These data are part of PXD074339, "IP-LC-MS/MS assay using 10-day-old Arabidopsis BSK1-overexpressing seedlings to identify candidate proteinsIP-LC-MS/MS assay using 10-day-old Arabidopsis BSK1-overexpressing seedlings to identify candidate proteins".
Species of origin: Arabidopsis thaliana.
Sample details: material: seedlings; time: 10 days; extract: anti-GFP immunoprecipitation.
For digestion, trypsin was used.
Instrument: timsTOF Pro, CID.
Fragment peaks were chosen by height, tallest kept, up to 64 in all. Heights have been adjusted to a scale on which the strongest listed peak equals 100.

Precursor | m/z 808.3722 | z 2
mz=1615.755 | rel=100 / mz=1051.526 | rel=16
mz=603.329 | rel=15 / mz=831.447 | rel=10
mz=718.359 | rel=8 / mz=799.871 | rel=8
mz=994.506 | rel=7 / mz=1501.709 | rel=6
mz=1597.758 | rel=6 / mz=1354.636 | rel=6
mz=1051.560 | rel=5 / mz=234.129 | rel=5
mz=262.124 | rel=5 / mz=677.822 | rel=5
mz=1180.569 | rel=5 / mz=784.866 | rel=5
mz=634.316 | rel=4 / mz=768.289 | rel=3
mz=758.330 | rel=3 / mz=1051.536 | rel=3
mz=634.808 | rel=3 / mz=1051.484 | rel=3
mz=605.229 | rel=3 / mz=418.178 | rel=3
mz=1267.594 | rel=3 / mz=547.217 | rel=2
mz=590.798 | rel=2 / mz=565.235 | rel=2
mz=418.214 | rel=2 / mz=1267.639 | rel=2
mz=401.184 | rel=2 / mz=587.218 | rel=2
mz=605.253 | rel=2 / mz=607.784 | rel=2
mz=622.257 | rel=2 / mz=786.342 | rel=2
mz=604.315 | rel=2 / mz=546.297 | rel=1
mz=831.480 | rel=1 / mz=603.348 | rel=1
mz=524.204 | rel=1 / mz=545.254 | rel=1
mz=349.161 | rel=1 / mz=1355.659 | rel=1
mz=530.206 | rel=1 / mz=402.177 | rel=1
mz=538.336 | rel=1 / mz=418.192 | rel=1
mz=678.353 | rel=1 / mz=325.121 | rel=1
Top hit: [Carbamidomethyl]-GFSSEGYIDGKNER
How sure: fair, 80%
Also possible: none close
Observed mass: 1614.730 Da
Labelled peaks: y3 (418.214) | y4 (546.297) | y5 (603.329) | y6 (718.359) | y7 (831.447) | y8 (994.506) | y9 (1051.526) | y10 (1180.569) | y10²⁺ (590.798) | y11 (1267.594) | y11²⁺ (634.316) | y12 (1354.636) | y12²⁺ (677.822) | y13 (1501.709) | b2 (262.124) | b3 (349.161) | b5 (565.235) | b6 (622.257) | y3-NH3 (401.184) | b4-H2O (418.178) | b5-H2O (547.217) | a2 (234.129) | precursor-NH3²⁺ (799.871) | precursor (1615.755)